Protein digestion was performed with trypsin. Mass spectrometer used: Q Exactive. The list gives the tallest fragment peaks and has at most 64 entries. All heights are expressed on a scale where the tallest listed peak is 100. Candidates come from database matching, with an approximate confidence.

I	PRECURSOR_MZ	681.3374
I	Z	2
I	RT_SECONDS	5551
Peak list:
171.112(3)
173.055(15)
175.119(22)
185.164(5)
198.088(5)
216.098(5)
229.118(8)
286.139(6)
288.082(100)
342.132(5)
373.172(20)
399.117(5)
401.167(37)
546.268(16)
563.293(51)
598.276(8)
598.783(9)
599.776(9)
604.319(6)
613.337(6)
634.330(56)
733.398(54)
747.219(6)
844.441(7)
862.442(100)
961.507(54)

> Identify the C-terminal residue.
Arginine (R).

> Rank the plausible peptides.
#1 DGDLVEVAPGYAR [firm, 99%]

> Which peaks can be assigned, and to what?
int(VA) 171.112, b2 173.055, y1 175.119, int(DL) 229.118, int(GDL) 286.139, b3 288.082, a4 373.172, b4 401.167, y5-17 546.268, y5 563.293, y6 634.330, y7 733.398, y8 862.442, y9 961.507

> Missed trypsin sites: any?
Zero.